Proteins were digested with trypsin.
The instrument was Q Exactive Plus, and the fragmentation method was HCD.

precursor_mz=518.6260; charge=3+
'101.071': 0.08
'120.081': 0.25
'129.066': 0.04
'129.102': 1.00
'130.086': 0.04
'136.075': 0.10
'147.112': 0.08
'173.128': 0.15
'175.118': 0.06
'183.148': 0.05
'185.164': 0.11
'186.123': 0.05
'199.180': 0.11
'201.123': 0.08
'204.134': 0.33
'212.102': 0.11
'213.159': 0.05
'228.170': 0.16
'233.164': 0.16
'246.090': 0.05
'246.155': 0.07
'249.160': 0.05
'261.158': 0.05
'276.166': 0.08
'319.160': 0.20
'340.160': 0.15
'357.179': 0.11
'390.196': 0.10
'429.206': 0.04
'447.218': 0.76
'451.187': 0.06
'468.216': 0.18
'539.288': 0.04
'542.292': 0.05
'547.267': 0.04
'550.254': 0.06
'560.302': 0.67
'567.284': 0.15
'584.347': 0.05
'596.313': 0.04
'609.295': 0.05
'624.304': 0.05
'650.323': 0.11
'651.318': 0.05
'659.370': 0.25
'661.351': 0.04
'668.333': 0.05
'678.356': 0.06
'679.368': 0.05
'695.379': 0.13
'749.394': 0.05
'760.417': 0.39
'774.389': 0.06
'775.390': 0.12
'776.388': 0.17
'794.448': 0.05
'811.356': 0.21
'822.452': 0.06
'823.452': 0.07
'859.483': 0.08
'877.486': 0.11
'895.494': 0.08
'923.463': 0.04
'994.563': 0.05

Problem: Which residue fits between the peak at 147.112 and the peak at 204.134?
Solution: A residue mass of 57.021, that of glycine (G), matches the observed gap of 57.022.

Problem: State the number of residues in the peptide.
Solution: The peptide is 15 residues long.

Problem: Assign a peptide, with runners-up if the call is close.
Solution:
  VKPNQQVTVIGADGK	99%

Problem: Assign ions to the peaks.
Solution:
- 101.071: imm(Q)
- 129.066: internal GA
- 129.102: y1-18
- 130.086: y1-17
- 147.112: y1
- 173.128: internal VT-28
- 185.164: internal VI-28
- 186.123: y2-18
- 201.123: internal VT
- 204.134: y2
- 212.102: internal PN
- 213.159: internal VI
- 228.170: b2
- 319.160: y3
- 340.160: internal PNQ
- 390.196: y4
- 429.206: y5-18
- 447.218: y5
- 468.216: internal PNQQ
- 542.292: y6-18
- 560.302: y6
- 567.284: internal PNQQV
- 659.370: y7
- 668.333: internal PNQQVT
- 678.356: b6-17
- 695.379: b6
- 760.417: y8
- 794.448: b7
- 859.483: y9
- 877.486: b8-18
- 895.494: b8
- 994.563: b9

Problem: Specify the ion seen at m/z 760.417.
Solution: mz=760.417; ion=y8; description=the last 8 residues (TVIGADGK), charge 1+